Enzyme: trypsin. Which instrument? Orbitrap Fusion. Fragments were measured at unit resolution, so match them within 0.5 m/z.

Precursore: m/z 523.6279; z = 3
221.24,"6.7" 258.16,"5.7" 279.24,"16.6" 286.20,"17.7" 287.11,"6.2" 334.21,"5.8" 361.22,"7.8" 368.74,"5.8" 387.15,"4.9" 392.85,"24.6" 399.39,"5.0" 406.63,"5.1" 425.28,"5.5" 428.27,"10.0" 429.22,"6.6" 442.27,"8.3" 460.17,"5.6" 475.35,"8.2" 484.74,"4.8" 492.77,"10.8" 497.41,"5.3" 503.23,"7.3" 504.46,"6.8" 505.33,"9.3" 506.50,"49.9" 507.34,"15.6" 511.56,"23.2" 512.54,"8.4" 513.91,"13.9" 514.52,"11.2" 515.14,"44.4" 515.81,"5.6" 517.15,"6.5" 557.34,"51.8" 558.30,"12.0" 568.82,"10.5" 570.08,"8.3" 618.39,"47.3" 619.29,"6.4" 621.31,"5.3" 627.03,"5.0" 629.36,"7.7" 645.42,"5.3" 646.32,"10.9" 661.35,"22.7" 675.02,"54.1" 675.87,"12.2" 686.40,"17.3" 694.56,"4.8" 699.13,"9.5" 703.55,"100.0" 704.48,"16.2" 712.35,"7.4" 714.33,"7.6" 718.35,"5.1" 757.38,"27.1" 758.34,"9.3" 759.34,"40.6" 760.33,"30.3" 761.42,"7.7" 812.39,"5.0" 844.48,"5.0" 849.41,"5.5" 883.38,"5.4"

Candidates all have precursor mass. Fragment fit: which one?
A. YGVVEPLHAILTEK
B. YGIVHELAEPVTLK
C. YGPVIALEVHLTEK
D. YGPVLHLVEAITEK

Answer: B, YGIVHELAEPVTLK. Matched fragment ions of the b and y series: 8 for A, 20 for B, 8 for C and 6 for D.

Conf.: confident
Fragment matches: 703.55 y(13)²⁺ | 675.02 y(12)²⁺ | 557.34 y(5) | 506.50 b(9)²⁺ | 618.39 y(11)²⁺ | 757.38 y(7) | 686.40 y(6) | 279.24 y(5)²⁺ | 558.30 y(5) iso1 | 646.32 b(12)-H2O²⁺ | 568.82 y(10)²⁺ | 699.13 b(6) | 758.34 y(7) iso1 | 442.27 b(8)²⁺ or y(4)-H2O | 361.22 y(3) | 221.24 b(2) | 334.21 b(3) | 460.17 y(4) | 883.38 b(8) | 812.39 b(7)